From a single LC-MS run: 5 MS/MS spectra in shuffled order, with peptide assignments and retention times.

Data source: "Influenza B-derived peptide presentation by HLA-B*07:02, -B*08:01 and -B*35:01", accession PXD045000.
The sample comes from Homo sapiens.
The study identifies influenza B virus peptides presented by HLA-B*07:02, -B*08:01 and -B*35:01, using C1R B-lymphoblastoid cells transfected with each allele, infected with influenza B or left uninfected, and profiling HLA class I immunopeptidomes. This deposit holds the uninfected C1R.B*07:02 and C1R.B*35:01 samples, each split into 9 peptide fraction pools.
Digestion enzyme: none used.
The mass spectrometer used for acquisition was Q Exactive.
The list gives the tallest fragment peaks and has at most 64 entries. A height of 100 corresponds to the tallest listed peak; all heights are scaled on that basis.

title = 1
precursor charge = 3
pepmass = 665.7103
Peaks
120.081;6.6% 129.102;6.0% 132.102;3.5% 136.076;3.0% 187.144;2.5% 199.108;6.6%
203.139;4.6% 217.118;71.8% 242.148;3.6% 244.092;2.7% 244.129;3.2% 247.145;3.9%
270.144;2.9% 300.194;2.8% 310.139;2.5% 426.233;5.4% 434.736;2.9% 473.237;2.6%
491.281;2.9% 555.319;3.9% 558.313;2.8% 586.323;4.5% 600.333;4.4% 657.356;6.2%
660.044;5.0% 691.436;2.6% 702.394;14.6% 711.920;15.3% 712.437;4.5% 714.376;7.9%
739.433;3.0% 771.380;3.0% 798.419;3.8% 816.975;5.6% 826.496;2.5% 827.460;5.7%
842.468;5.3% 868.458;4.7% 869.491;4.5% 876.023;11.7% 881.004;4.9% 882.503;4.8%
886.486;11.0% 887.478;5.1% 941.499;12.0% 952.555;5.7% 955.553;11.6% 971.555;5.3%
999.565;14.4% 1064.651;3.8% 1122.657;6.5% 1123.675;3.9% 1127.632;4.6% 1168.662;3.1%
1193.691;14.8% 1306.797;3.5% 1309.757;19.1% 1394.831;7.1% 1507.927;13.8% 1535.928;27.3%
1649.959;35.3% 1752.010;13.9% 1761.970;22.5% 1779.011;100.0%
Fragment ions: {"y2+ +PT": 217.118, "y7+": 842.468, "y8+ +L": 955.553, "y10+ +NV": 1168.662, "y17+": 1752.010, "b2+ +KD": 244.129, "b5+ +AGT": 473.237, "b6+ +I": 586.323, "b7+ +A": 657.356, "b8+ +G": 714.376, "b9+ +L": 827.460, "b10+ +N": 941.499, "b13+ +VLR": 1309.757, "b14++ +I": 711.920, "b15+ +I": 1535.928, "b16+ +N": 1649.959, "b17+ +E": 1779.011, "y2-H2O+": 199.108, "b16-NH3++": 816.975, "b17-NH3+": 1761.970, "b17-H2O++": 881.004, "a15+": 1507.927, "precursor-NH3+++": 660.044, "internal IAG": 242.148, "internal NE": 244.092}
Sequence: KDAGTIAGLNVLRIINEPT (near certain)
tR = 62.7 min

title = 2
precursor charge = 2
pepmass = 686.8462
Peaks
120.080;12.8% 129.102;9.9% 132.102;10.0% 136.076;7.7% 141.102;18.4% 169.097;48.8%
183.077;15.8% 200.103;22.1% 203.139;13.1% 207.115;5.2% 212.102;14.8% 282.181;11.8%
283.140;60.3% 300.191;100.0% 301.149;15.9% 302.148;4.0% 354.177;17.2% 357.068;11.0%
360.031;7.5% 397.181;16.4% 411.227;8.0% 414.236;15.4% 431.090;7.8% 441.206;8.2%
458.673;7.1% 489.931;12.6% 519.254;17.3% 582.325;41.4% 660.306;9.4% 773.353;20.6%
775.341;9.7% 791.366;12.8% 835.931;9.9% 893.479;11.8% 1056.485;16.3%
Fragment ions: {"y1+ +I": 132.102, "y2+ +A": 203.139, "y3+ +P": 300.191, "y4+ +N": 414.236, "y6+ +PA": 582.325, "b2+ +AQ": 200.103, "b3+ +T": 301.149, "b5+ +AF": 519.254, "b8+ +SAN": 791.366, "y3-H2O+": 282.181, "b2-NH3+": 183.077, "b3-H2O+": 283.140, "b4-H2O+": 354.177, "b7-NH3+": 660.306, "b8-H2O+": 773.353, "b11-NH3+": 1056.485, "internal PA-CO": 141.102, "internal PA": 169.097, "internal NP": 212.102, "internal NPAN": 397.181, "immonium F": 120.080}
Sequence: AQTAFSANPANPAI (near certain)
tR = 50.7 min

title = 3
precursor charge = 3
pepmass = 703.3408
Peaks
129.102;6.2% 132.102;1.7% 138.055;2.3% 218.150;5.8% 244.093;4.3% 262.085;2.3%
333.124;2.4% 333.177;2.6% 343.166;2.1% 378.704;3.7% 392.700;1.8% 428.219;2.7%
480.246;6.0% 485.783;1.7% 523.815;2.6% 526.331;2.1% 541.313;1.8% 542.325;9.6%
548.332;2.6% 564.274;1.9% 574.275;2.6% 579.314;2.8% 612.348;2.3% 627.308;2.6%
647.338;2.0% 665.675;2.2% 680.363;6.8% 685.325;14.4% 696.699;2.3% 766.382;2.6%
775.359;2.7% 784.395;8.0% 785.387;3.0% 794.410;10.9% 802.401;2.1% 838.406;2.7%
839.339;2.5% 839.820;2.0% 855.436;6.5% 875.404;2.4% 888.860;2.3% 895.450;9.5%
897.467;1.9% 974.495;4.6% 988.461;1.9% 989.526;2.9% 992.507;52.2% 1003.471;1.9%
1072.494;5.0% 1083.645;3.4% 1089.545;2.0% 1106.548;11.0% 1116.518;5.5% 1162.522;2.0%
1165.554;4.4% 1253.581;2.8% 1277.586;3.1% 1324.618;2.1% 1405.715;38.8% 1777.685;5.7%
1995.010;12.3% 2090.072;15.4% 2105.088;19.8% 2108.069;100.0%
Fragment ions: {"y2+ +AK": 218.150, "y3+ +D": 333.177, "y4+ +F": 480.246, "y5+ +V": 579.314, "y6+ +T": 680.363, "y7+ +N": 794.410, "y8+ +T": 895.450, "y9+ +P": 992.507, "y10+ +N": 1106.548, "y11+ +M[Oxidation]": 1253.581, "y12+ +A": 1324.618, "b3+ +GDA": 244.093, "b7+": 685.325, "b7++": 343.166, "b8+ +V": 784.395, "b8++": 392.700, "b9+ +A": 855.436, "b9++": 428.219, "b11+ +M[Oxidation]N": 1116.518, "y1-H2O+": 129.102, "y9-H2O+": 974.495, "b8-H2O+": 766.382, "b9-NH3+": 838.406, "internal AM[Oxidation]N": 333.124}
Sequence: GDAAKNQVAM[Oxidation]NPTNTVFDAK (near certain)
tR = 32.8 min

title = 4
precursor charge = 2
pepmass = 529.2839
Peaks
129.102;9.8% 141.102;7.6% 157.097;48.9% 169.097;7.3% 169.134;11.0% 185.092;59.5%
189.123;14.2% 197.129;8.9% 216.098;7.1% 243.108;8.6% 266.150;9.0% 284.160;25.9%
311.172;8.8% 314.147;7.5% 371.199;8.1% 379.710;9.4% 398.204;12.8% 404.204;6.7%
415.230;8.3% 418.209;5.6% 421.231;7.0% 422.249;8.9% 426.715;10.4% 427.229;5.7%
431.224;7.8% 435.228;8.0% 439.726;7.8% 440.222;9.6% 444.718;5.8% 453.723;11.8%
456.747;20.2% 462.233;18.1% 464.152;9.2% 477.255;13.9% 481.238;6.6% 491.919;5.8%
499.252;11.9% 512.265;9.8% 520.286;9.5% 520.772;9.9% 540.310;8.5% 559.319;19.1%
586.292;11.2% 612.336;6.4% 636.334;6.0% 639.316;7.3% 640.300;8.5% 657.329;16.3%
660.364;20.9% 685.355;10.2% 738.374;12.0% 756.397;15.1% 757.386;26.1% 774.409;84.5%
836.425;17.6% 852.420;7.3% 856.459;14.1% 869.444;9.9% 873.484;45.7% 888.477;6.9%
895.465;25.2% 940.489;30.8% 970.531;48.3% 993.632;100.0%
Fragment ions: {"y2+ +AV": 189.123, "y4+ +NQ": 431.224, "y5+ +K": 559.319, "y6+ +T": 660.364, "y7+ +N": 774.409, "y8+ +V": 873.484, "y9+ +P": 970.531, "b2+ +SP": 185.092, "b3+ +V": 284.160, "b4+ +N": 398.204, "b5+ +T": 499.252, "b7++ +KN": 371.199, "b8+ +Q": 869.444, "b8++": 435.228, "b9+ +A": 940.489, "y7-H2O+": 756.397, "y7-NH3+": 757.386, "y8-NH3+": 856.459, "y9-NH3++": 477.255, "b3-H2O+": 266.150, "b5-H2O+": 481.238, "b8-NH3+": 852.420, "b8-NH3++": 426.715, "b9-NH3++": 462.233, "a2+": 157.097, "precursor-H2O++": 520.286, "precursor-NH3++": 520.772, "internal PV-CO": 169.134, "internal PV": 197.129, "internal NT": 216.098, "internal NQ": 243.108, "internal PVN": 311.172, "internal NQA": 314.147, "internal PVNTK": 540.310}
Sequence: SPVNTKNQAV (near certain)
tR = 20.9 min

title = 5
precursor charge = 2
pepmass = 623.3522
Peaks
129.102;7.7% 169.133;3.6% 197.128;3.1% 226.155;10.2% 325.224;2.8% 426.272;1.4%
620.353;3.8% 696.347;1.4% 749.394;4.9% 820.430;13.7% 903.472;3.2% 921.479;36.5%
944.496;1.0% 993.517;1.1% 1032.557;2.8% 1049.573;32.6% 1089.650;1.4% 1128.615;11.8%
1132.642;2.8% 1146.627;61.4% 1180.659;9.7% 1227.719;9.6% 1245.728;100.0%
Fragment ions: {"y5+": 620.353, "y6+ +E": 749.394, "y7+ +A": 820.430, "y8+ +T": 921.479, "y9+ +K": 1049.573, "y10+ +P": 1146.627, "b2+ +VP": 197.128, "b3+ +K": 325.224, "b4+ +T": 426.272, "y8-H2O+": 903.472, "y9-NH3+": 1032.557, "y10-H2O+": 1128.615, "a2+": 169.133, "internal PK": 226.155}
Sequence: VPKTAENFRAL (near certain)
tR = 30.8 min